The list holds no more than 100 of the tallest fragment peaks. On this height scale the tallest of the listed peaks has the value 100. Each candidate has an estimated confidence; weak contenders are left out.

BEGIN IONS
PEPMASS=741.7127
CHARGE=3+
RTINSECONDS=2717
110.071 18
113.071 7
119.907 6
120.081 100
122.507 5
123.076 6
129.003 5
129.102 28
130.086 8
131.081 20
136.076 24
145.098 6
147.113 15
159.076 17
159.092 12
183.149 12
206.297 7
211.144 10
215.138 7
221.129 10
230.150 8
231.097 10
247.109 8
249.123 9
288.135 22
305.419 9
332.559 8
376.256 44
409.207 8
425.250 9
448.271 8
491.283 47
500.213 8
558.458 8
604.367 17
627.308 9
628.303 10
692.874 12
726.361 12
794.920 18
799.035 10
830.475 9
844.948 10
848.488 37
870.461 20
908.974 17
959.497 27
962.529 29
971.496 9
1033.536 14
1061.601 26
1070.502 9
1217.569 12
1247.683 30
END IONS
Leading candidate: GTFTEVGFHWVDPFINTKK
Probability: 99%
Other candidates: none
Mods: none; Molecular formula: C106H151N25O28; Calculated monoisotopic mass: 2222.1160 Da; Matched intensity: 56%; Bonds covered: 10 of 18; Protein match: Band 7 protein (CTM50_04410, A0A2D3NAA1); Location: 86-104; Neutral mass: 2222.116 Da
Fragment matches: 110.071 Imm-H | 120.081 Imm-F | 129.102 y1-H2O | 130.086 y1-NH3 | 131.081 a2 | 147.113 y1 | 159.076 b2 | 159.092 Imm-W | 221.129 int. TF-CO | 230.150 int. TK | 231.097 int. TE | 249.123 int. TF | 288.135 b3-H2O | 376.256 y3 | 692.874 y11²⁺ | 794.920 y13²⁺ | 830.475 y7-NH3 | 908.974 y15²⁺ | 959.497 y16²⁺ | 962.529 y8 | 1061.601 y9 | 1247.683 y10

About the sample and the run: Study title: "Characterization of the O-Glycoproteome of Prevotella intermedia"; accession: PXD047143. Biological source: Prevotella intermedia ATCC 25611 = DSM 20706. Experimental condition: strain: ATCC 25611. Enzyme used for proteolysis: trypsin. Instrument used: Orbitrap Fusion Lumos.